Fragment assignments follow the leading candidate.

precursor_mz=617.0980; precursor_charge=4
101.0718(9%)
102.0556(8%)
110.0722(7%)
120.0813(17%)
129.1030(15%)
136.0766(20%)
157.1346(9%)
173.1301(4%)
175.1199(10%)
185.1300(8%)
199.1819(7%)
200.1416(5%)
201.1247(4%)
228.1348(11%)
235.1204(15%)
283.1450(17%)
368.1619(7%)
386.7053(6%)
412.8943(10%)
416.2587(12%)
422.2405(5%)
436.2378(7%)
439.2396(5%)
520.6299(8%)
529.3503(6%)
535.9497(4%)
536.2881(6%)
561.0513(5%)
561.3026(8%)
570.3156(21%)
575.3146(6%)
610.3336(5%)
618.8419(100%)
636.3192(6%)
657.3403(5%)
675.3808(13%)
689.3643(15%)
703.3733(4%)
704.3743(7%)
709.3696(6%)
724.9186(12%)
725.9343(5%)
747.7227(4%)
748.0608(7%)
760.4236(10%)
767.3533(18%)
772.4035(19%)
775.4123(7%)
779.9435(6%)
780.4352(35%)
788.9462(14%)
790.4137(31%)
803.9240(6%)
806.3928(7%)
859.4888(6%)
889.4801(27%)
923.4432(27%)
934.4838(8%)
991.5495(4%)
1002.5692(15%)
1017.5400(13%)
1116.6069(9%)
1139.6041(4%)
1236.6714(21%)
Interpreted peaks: 101.0718 = imm Q | 102.0556 = imm E | 110.0722 = imm H | 120.0813 = imm F | 173.1301 = internal-TV-CO | 175.1199 = y1+ | 200.1416 = internal-VQ-CO | 201.1247 = internal-TV | 228.1348 = internal-VQ | 235.1204 = internal-PH | 283.1450 = b3-H2O+ | 386.7053 = b8-H2O++ | 412.8943 = y10+++ | 436.2378 = b9-H2O++ | 561.3026 = b5+ | 570.3156 = y9++ | 610.3336 = y10-NH3++ | 618.8419 = y10++ | 675.3808 = y11++ | 689.3643 = b7+ | 724.9186 = y12++ | 772.4035 = b8-H2O+ | 779.9435 = b15-H2O++ | 780.4352 = b15-NH3++ | 788.9462 = b15++ | 790.4137 = b8+ | 889.4801 = b9+ | 1002.5692 = y8+ | 1017.5400 = b10+ | 1116.6069 = b11+ | 1139.6041 = y9+ | 1236.6714 = y10+
ID: KGDFLGATVQVIPHITNEIKER - high
PTMs: none; Molecular formula: C110H181N31O33; Calculated mass: 2464.3438 Da; Bond coverage: 11 of 21; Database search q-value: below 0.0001; Protein's organism: Acididesulfobacillus acetoxydans; Observed mass: 2464.363 Da; Order taken from the database: K1-L5, G6-A7, T16-E21

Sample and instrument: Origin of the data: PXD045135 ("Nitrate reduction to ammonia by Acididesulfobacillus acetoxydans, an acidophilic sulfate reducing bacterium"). The sample was prepared from Acididesulfobacillus acetoxydans. The sample: strain: DSM 29876; material: cells; medium: anoxic basal medium with glycerol and yeast extract; time: mid-exponential phase; treatment: nitrate as electron acceptor (20 mM nitrate). Proteolytic enzyme: trypsin. Spectra from Orbitrap Exploris 480, fragmentation method HCD.